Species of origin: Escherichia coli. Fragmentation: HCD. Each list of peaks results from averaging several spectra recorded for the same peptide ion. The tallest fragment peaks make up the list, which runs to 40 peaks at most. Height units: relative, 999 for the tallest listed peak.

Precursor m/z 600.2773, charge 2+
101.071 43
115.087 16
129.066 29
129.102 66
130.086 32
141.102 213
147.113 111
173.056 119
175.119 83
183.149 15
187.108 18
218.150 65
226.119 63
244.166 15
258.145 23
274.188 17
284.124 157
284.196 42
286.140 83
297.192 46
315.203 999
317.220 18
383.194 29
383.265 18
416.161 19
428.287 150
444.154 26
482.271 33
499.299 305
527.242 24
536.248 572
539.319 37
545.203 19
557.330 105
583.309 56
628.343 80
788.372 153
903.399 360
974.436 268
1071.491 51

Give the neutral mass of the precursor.
Neutral mass: 1198.540 Da; formula: (m/z − 1.00728) × 2.

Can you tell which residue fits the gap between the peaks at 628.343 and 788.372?
The spacing of 160.029 matches cysteine (C) with carbamidomethylation, whose residue mass is 160.031.

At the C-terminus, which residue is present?
Arginine [R].

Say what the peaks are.
y1	175.12
y2	274.19
y4	499.30
y5	628.34
y6	788.37
y7	903.40
y8	974.44
y9	1071.49
y9++	536.25
b2	129.07
b3	226.12
y4-NH3	482.27
y9-H2O++	527.24
a2	101.07
int PAD	284.12
int PADC(cam)	444.15

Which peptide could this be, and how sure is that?
GAPADC(cam)EPQVR (prob. 99%)